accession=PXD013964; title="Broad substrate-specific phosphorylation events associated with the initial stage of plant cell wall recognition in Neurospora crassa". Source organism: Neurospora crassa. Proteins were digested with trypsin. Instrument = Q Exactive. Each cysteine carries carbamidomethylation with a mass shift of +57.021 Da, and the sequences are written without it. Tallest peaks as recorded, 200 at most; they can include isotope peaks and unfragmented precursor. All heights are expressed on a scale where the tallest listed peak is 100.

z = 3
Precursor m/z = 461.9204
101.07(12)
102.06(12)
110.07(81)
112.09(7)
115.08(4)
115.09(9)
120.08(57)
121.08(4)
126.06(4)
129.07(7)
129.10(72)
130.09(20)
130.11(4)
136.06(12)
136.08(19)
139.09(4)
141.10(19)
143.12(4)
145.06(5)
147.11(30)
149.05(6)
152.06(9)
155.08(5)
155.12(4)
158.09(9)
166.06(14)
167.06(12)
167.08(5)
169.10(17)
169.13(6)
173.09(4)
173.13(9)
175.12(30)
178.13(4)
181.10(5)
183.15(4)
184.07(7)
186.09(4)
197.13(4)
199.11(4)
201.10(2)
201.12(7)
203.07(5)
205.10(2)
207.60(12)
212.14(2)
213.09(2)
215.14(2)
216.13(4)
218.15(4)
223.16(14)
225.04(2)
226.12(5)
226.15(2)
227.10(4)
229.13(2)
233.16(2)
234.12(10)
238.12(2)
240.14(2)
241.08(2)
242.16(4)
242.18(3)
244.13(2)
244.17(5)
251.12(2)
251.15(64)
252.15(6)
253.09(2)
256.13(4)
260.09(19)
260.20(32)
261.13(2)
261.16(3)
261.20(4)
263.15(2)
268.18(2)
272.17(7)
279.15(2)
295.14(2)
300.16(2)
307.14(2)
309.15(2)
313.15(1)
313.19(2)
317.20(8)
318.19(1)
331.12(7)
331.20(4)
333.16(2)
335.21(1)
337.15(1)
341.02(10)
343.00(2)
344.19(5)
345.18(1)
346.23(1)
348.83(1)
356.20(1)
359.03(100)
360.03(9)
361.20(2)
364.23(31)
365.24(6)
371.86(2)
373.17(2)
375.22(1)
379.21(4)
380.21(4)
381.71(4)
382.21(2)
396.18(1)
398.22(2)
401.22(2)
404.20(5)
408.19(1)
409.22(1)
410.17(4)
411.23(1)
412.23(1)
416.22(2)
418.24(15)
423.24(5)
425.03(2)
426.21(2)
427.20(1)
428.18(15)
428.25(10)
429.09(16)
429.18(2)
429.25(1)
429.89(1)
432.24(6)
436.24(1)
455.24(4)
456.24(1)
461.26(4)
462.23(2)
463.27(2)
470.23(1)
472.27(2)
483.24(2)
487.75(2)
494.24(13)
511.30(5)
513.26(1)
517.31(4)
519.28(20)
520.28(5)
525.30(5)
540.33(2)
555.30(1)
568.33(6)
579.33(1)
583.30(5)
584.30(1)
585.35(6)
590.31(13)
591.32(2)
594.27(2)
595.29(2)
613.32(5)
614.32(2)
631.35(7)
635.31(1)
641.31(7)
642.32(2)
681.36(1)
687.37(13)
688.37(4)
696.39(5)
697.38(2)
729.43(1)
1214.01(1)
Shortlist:
1) IHIFGQPASGDLK selected as M+1: 0.90
Modifications: none | Share of listed intensity explained: 46% | Bonds covered: 11 of 12 | Residues the ladder does not order: I1-H2
Interpreted peaks:
- 147.11: y1
- 260.20: y2
- 375.22: y3
- 432.24: y4
- 519.28: y5
- 590.31: y6
- 687.37: y7
- 344.19: y7++
- 251.15: b2
- 364.23: b3
- 511.30: b4
- 568.33: b5
- 696.39: b6
- 129.10: y1-H2O
- 130.09: y1-NH3
- 242.18: y2-H2O
- 346.23: b3-H2O
- 223.16: a2
- 540.33: a5
- 238.12: internal-PAS-H2O
- 256.13: internal-PAS
- 260.09: internal-SGD
- 313.15: internal-PASG
- 331.12: internal-ASGD
- 333.16: internal-FGQ
- 373.17: internal-SGDL
- 398.22: internal-HIF
- 428.18: internal-PASGD
- 455.24: internal-HIFG
- 101.07: imm(Q)
- 110.07: imm(H)
- 120.08: imm(F)
- 121.08: imm(F) iso1
- 130.11: y1-H2O iso1
- 252.15: b2 iso1
- 261.20: y2 iso1
- 365.24: b3 iso1
- 429.18: internal-PASGD iso1
- 520.28: y5 iso1
- 591.32: y6 iso1
- 688.37: y7 iso1